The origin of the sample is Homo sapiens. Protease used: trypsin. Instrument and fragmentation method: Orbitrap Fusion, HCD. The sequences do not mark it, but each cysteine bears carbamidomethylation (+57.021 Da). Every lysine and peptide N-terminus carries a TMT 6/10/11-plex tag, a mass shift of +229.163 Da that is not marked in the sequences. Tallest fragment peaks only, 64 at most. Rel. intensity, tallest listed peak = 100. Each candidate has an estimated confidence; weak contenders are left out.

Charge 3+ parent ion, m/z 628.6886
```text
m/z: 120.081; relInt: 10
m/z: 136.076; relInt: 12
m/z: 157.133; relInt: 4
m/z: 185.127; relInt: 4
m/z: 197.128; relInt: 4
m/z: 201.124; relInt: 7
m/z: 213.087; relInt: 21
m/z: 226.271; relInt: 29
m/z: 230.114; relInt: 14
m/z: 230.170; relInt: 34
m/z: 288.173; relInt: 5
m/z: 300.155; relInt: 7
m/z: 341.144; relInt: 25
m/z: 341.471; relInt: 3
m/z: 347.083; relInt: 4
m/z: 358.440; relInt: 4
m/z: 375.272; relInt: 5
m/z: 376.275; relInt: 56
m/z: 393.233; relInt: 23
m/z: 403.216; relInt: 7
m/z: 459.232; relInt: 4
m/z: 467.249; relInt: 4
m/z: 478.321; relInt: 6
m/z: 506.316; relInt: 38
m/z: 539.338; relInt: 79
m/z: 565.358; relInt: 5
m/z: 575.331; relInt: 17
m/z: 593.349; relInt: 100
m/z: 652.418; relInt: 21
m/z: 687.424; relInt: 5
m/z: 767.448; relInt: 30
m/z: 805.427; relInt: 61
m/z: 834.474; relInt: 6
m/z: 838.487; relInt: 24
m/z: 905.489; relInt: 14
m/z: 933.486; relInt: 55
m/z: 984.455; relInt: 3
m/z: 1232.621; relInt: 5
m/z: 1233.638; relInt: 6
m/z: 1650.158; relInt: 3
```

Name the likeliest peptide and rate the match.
{"YISPDQLADLYK": "99%"}

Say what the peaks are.
ion	m/z
Imm-Y	136.076
internal-LA-CO	157.133
internal-LA	185.127
internal-IS	201.124
internal-PD	213.087
tag ion	230.170
internal-LAD	300.155
internal-PDQ	341.144
y1	376.275
b1	393.233
a2	478.321
b2	506.316
y2	539.338
a3	565.358
b3	593.349
y3	652.418
y4	767.448
b5	805.427
y5	838.487
a6	905.489
b6	933.486

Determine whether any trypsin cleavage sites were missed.
Missed sites: 0.

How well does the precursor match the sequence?
The calculated m/z comes out at 628.6888, for an error of -0.3 ppm.

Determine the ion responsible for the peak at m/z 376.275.
m/z 376.275 is assigned as y1, that is, the last residue (K), charge 1+.